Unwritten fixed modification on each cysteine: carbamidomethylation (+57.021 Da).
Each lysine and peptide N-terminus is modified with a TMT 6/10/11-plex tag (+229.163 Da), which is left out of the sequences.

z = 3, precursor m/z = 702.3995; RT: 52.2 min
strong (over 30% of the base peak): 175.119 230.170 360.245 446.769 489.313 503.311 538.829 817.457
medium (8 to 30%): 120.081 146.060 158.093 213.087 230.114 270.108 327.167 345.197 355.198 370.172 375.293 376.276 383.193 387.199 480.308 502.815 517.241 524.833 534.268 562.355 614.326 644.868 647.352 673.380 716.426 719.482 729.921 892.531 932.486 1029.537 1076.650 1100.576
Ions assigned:
| m/z | ion |
|---|---|
| 120.081 | imm(F) |
| 158.093 | y1-NH3+ |
| 175.119 | y1+ |
| 213.087 | int(PD) |
| 230.170 | whole tag |
| 270.108 | int(PDG) |
| 345.197 | b1+ |
| 370.172 | y3-NH3+ |
| 383.193 | int(PDGL) |
| 387.199 | y3+ |
| 446.769 | b3++ |
| 503.311 | b4++ |
| 517.241 | y4-NH3+ |
| 534.268 | y4+ |
| 538.829 | b5++ |
| 644.868 | b7++ |
| 647.352 | y5+ |
| 673.380 | b8++ |
| 729.921 | b9++ |
| 817.457 | y7+ |
| 892.531 | b3+ |
| 932.486 | y8+ |
| 1029.537 | y9+ |
| 1076.650 | b5+ |
| 1100.576 | y10+ |
Ranked matches:
1. DKW[Trp->Kynurenin]LAPDGLIFPDR: 0.90
Chemical formula: C92[13C]8H155N21[15N]2O26 | Calculated monoisotopic mass: 2104.1723 Da | Error: +2.1 ppm | Protein match: Protein arginine N-methyltransferase 1 (Prmt1, Q9JIF0) | Species: Mus musculus | Neutral mass: 2104.177 Da | Order not shown by the fragments: K2-W3, P12-D13

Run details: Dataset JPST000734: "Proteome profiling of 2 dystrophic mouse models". Sample origin: Mus musculus. Conditions of this sample: strain: C57BL/6 background; material: tibialis anterior muscle; health: mixed: healthy and Duchenne muscular dystrophy models; time: 80 weeks of age; multiplexed genotypes: wild type, mdx, mdx52 (3 mice each); fraction: IEF fraction 35. The peptides result from digestion with trypsin. The measurements used Q Exactive as the mass spectrometer and HCD for fragmentation.